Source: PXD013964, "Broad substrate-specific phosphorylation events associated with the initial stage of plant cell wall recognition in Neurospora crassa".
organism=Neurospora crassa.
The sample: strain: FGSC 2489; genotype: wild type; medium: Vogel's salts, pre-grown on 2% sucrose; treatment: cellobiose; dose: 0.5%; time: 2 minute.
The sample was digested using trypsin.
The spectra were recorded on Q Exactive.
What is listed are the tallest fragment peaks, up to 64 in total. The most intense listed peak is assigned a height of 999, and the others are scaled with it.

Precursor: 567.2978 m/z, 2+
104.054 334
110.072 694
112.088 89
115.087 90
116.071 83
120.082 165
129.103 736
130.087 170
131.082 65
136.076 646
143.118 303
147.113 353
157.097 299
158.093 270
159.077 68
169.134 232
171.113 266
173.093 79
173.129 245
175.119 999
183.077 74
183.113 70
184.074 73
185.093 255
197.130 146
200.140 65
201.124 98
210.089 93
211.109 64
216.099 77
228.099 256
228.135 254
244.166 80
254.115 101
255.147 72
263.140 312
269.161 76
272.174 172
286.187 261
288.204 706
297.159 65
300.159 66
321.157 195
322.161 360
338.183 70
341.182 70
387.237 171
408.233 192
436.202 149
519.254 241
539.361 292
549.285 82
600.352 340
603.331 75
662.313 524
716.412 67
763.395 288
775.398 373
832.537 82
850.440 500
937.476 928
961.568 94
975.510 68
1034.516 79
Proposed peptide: VPSSYNVTPR(me), 0.55; else none of these, 0.45
Fragment assignments: {"136.076": "immonium Y", "169.134": "a2", "197.130": "b2", "269.161": "y2-NH3", "286.187": "y2", "387.237": "y3", "600.352": "y5", "763.395": "y6", "850.440": "y7", "937.476": "y8", "1034.516": "y9"}